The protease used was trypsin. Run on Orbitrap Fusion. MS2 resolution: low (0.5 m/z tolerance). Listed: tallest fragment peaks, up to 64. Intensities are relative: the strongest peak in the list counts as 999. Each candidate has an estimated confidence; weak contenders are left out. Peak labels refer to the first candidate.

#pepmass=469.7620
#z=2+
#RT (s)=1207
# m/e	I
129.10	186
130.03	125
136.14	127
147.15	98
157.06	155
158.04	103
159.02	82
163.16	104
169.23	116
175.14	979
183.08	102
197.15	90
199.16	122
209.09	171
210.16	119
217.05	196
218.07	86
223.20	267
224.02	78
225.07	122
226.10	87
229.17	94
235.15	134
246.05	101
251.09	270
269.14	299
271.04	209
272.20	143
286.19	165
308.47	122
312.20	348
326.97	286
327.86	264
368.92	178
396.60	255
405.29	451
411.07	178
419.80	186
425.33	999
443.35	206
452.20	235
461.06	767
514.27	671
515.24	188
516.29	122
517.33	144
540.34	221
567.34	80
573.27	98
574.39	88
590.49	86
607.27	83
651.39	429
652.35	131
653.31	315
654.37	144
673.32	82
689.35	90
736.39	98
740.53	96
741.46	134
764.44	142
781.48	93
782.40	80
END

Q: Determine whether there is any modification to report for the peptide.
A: No reportable modification.

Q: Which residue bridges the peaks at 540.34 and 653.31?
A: Between the peaks lies a gap of 112.97, matching leucine or isoleucine (L/I), for which the residue mass is 113.08.

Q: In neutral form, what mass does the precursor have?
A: 937.509 Da = 2 × (m/z − 1.00728).

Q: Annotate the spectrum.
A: y1 +R 175.14, y3 +HL 425.33, y4 +D 540.34, y5 +I 653.31, y6^2 +R 405.29, b2 +ER 286.19, b4 +ID 514.27, b5 +H 651.39, b6 +L 764.44, b2-17 269.14, parent-18^2 461.06, b4+i 515.24, b5+i 652.35, y5+i 654.37

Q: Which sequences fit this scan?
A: ERIDHLR
Confidence in the match: confident

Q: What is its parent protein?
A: Luciferase-like domain-containing protein (MSMEG_5592, A0R3T9), residues 118 to 124 (not unique: other genes encoding it, 2).

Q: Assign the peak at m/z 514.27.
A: The peak at m/z 514.27 is the ion b4, which here means the first 4 residues (ERID), charge 1+.

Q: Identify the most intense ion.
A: m/z 425.33 corresponds to y3, i.e. the last 3 residues (HLR), charge 1+.

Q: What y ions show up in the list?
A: y1, y3, y4, y5 and y6.